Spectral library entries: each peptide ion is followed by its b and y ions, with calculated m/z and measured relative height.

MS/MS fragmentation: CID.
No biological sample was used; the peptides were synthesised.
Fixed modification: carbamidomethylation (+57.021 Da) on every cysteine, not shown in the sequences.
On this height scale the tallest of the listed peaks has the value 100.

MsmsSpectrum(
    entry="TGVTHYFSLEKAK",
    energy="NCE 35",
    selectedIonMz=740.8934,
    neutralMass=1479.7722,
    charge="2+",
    mzs=[985.535,667.841,822.472,612.325,1135.542,659.315,561.801,1122.594,675.404,806.383,496.251,1263.637,1006.499,346.245,1223.642,690.370,661.859,893.415,475.287,588.372,632.322,1334.674,218.150,503.753,258.145,359.193,568.275,330.161,338.205,493.271,447.211],
    intensities=[100,81,77,63,57,56,49,46,33,26,21,21,19,15,15,14,12,12,11,10,10,8,6,6,5,5,5,2,2,2,1],
    label=["y8","b12^2","y7","y10^2","b10","b6","y9^2","y9","y6","b7","b5","b11","b9","y3","y10","y12^2","y11^2","b8","y4","y5","b11^2","b12","y2","b9^2","b3","b4","b10^2","b6^2","y6^2","y8^2","b8^2"]
)

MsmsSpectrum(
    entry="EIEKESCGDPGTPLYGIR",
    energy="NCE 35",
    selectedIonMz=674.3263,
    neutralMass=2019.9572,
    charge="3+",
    mzs=[718.425,487.277,652.277,1048.425,359.716,653.316,973.547,508.288,629.314,573.301,621.372,524.716,876.494,889.923,1303.547,345.224,601.753,819.472,923.930,410.240,544.790,757.346,825.401,838.877,933.398,696.832,716.346,761.354,946.465],
    intensities=[100,86,65,51,47,44,21,16,16,14,14,12,12,12,9,7,7,7,7,5,5,5,5,5,5,2,2,2,2],
    label=["y6","y9^2","b12^2","b9","y6^2","y12^2","y9","y4","b5","y11^2","y5","b9^2","y8","y16^2","b12","y3","b11^2","y7","b17^2","y7^2","y10^2","b14^2","y15^2","b15^2","b8","y13^2","b6","y14^2","y17^2"]
)

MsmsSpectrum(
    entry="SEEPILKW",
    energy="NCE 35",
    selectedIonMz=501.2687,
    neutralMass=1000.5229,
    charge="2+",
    mzs=[656.413,785.456,217.082,669.345,333.192,346.124,205.097,797.440,446.276,556.261,393.231,559.360,328.710,457.753,399.224,443.177,280.184],
    intensities=[100,47,46,44,41,36,35,34,18,12,8,6,4,4,3,3,1],
    label=["y5","y6","b2","b6","y2","b3","y1","b7","y3","b5","y6^2","y4","y5^2","y7^2","b7^2","b4","y4^2"]
)

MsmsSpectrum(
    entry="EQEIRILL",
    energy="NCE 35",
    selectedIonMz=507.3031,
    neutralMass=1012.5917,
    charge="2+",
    mzs=[441.756,514.371,245.186,442.782,756.498,627.455,769.420,882.504,358.270,385.214,258.108,656.336,387.151,378.753],
    intensities=[100,90,34,31,31,16,16,16,11,11,8,7,3,2],
    label=["b7^2","y4","y2","y7^2","y6","y5","b6","b7","y3","b6^2","b2","b5","b3","y6^2"]
)